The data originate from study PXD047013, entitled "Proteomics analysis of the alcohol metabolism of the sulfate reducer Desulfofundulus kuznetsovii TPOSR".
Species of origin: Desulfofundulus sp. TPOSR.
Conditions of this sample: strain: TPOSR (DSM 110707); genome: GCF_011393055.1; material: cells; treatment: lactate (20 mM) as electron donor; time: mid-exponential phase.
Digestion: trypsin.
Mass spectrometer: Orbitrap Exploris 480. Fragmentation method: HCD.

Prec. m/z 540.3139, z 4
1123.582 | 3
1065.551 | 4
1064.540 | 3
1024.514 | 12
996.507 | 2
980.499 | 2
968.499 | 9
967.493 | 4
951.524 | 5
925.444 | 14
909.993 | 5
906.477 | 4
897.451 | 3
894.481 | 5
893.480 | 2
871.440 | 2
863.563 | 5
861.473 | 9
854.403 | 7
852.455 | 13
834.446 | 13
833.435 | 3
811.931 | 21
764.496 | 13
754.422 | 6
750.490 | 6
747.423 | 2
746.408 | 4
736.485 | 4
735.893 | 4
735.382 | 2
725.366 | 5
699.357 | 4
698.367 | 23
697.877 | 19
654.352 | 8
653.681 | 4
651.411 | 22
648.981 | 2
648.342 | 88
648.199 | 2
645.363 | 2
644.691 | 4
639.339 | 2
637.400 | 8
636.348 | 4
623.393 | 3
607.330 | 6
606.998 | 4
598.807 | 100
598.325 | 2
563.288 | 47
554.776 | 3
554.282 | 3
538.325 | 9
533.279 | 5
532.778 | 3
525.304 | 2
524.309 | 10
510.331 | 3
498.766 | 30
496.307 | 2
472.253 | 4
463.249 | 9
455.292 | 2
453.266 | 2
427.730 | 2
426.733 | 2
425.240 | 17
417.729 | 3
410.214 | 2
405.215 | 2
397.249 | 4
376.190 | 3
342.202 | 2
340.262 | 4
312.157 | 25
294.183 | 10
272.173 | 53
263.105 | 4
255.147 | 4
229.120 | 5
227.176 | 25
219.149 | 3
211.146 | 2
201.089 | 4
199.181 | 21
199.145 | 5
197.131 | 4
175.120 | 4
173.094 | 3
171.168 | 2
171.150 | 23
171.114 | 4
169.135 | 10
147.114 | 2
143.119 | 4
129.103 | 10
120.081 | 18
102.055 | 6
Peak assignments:
175.120: y1
272.173: y2
472.253: y4
427.730: y7++
463.249: y8++
498.766: y9++
563.288: y10++
598.807: y11++
648.342: y12++
697.877: y13++
754.422: y14++
811.931: y15++
861.473: y16++
909.993: y17++
606.998: y17+++
644.691: y18+++
227.176: b2
340.262: b3
651.411: b6
764.496: b7
863.563: b8
255.147: y2-NH3
554.282: y10-H2O++
554.776: y10-NH3++
639.339: y12-H2O++
852.455: y16-H2O++
199.181: a2
143.119: int(VA-CO)
169.135: int(PV-CO)
171.114: int(VA)
171.150: int(VV-CO)
173.094: int(AE-CO)
197.131: int(PV)
199.145: int(VV)
201.089: int(AE)
211.146: int(LP)
229.120: int(DL)
312.157: int(PVD)
425.240: int(LPVD)
524.309: int(PVDLV)
102.055: Imm-E
607.330: y17+++ M+1
Best hit: LLLPVDLVVAEAARPEAEPR
Reliability: 0.99
Precursor mass error: +5.0 ppm
Explained intensity: 70%
Order not fixed by the main ion series: R14-E16, A17-E18